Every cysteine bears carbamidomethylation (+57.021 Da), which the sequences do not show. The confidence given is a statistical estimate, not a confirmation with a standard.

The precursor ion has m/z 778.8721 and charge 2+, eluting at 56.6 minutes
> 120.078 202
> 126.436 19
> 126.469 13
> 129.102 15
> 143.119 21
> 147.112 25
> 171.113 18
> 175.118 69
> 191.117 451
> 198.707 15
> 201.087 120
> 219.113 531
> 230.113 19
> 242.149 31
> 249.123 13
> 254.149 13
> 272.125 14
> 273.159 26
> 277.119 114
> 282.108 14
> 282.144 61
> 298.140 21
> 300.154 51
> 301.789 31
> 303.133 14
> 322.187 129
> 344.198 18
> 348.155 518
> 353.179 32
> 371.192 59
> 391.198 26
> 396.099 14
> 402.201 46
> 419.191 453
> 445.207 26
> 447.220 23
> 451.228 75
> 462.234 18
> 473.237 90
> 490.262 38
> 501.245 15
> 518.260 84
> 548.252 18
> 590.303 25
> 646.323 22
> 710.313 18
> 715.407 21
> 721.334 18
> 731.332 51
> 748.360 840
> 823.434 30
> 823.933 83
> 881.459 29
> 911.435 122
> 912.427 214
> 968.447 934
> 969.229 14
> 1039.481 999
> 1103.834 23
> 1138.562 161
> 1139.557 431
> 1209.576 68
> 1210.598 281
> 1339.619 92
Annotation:
120.078,imm. F
143.119,int AV-CO
171.113,int AV
175.118,y1
191.117,a2
201.087,int EA
219.113,b2
242.149,int AVA
249.123,int FE-CO
277.119,int FE
282.144,int EAV-H2O
298.140,int PAE
300.154,int EAV
322.187,y2
348.155,b3
371.192,int EAVA
391.198,a4
419.191,b4
447.220,int FEAV
451.228,y3
490.262,a5
518.260,b5
646.323,b7
731.332,y6-NH3
748.360,y6
911.435,y7
968.447,y8
1039.481,y9
1138.562,y10
1209.576,y11
Candidate: AFEAVAGYPAEEFR (very high, 99%)
PTMs: none | Theoretical neutral mass: 1555.7307 Da | Precursor error: -0.7 ppm | Matched intensity: 78% | Protein match: Elongation of fatty acids protein (SMACR_06641, A0A8S8ZIG4) | Organism: Sordaria macrospora | Neutral mass: 1555.730 Da | Order not fixed by the main ion series: A1-F2, P9-E11

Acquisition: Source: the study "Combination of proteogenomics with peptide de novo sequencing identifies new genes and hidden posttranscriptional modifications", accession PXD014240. Taxon: Sordaria macrospora. Sample conditions: strain: R19027 (wild type); genotype: wild type; genome: PRJNA391581; material: mycelium; time: 7 days; medium: BMM liquid medium; method: trypsin digestion, pH 8. The peptides come from proteins digested with trypsin.